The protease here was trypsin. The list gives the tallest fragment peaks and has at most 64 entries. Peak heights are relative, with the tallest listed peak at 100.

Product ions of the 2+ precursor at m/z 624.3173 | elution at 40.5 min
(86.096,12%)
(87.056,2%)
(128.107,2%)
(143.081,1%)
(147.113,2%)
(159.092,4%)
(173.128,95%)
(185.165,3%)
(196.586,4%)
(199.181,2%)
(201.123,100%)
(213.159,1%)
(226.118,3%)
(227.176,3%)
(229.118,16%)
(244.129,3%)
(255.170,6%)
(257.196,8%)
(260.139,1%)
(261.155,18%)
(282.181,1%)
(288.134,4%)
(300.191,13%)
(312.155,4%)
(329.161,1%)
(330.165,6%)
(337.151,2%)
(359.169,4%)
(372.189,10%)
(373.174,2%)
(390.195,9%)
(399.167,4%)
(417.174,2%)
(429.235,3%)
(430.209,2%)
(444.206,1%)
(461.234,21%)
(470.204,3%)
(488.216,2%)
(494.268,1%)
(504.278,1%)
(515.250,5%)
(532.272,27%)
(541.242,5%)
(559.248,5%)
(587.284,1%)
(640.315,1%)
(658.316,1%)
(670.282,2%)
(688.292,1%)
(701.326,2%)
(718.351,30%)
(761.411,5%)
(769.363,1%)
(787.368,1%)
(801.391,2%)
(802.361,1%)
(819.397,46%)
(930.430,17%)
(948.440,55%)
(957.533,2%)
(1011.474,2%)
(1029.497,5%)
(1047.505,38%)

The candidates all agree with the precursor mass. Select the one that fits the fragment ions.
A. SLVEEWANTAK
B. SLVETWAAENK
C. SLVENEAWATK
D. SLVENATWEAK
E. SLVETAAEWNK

Best fit: B
Ion types: b and y; matched: 8 for A, 12 for B, 7 for C, 7 for D and 10 for E.

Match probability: 99%
Identified fragments: [(147.11, "y1 +K"), (261.16, "y2 +N"), (390.20, "y3 +E"), (461.23, "y4 +A"), (532.27, "y5 +A"), (718.35, "y6 +W"), (819.40, "y7 +T"), (948.44, "y8 +E"), (1047.51, "y9 +V"), (201.12, "b2 +SL"), (300.19, "b3 +V"), (429.24, "b4 +E"), (244.13, "y2-NH3"), (372.19, "y3-H2O"), (373.17, "y3-NH3"), (444.21, "y4-NH3"), (515.25, "y5-NH3"), (701.33, "y6-NH3"), (801.39, "y7-H2O"), (930.43, "y8-H2O"), (1029.50, "y9-H2O"), (282.18, "b3-H2O"), (173.13, "a2"), (143.08, "int(AA)"), (185.17, "int(LV-CO)"), (213.16, "int(LV)"), (229.12, "int(VE)"), (260.14, "int(TW-CO)"), (288.13, "int(TW)"), (312.16, "int(VET-H2O)"), (329.16, "int(WAA)"), (330.17, "int(VET)"), (359.17, "int(TWA)"), (399.17, "int(ETW-H2O)"), (417.17, "int(ETW)"), (430.21, "int(TWAA)"), (488.22, "int(ETWA)"), (86.10, "Imm-L/I"), (87.06, "Imm-N"), (159.09, "Imm-W")]